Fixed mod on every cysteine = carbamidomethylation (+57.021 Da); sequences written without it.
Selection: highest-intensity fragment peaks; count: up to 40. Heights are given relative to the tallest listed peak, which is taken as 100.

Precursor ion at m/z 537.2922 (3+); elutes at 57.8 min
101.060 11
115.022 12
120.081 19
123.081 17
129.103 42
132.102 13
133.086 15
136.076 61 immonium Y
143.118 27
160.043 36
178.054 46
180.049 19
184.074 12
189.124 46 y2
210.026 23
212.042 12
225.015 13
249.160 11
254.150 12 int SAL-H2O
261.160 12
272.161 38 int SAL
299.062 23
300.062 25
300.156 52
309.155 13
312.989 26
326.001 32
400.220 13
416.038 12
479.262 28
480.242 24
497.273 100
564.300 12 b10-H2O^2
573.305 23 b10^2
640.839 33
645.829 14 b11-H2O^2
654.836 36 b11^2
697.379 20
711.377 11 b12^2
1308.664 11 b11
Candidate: KMSALEREISYLLG [0.60]

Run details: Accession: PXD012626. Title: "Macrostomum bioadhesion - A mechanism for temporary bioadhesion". Origin (species): Macrostomum lignano. Experimental condition: strain: DV1; material: tail tissue; extract: deglycosylated. Digestion was done with Lys-N. The instrument was Q Exactive, and the fragmentation method was HCD.